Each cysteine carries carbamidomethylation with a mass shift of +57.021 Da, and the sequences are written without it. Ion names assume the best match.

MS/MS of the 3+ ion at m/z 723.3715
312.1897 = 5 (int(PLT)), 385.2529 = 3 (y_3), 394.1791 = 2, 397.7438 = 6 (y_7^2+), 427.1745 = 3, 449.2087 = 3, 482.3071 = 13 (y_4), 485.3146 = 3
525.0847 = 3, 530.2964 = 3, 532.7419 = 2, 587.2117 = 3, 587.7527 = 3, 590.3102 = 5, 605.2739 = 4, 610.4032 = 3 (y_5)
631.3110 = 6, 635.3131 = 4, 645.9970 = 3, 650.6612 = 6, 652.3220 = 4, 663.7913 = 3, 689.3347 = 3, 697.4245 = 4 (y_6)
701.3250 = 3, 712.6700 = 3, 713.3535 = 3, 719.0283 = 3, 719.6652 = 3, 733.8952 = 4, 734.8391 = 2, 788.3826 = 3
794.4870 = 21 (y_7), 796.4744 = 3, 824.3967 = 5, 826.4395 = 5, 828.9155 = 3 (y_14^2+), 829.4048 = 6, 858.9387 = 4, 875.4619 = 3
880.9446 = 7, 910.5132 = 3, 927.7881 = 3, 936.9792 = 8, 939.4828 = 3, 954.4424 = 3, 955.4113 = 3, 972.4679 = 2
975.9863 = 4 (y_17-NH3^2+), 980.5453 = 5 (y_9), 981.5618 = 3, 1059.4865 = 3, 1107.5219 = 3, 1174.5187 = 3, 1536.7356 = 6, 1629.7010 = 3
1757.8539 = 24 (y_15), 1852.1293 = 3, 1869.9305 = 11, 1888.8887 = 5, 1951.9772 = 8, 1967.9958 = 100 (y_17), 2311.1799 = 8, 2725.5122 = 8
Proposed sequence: SIPLTDNFYHADPSKPIPR 99%
Modified residues: none
Molecular formula: C99H150N26O29
Theoretical neutral mass: 2167.1062 Da
Precursor mass error: -6.2 ppm
Share of listed intensity explained: 48%
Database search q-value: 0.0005
Protein match: Cation channel sperm-associated auxiliary subunit beta (Catsperb, A2RTF1)
Location: 880-898
Species: Mus musculus
Precursor neutral mass: 2167.093 Da
Peptide ends: one end was not made by the enzyme
Order taken from the database: S1-I2, P3-L4, D6-H10, A11-D12, I17-R19

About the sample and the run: Organism: Mus musculus. The proteins had been digested by trypsin. Instrument | timsTOF Pro. The peak lists were processed by MaxQuant, which moves fragments of known charge to their 1+ m/z.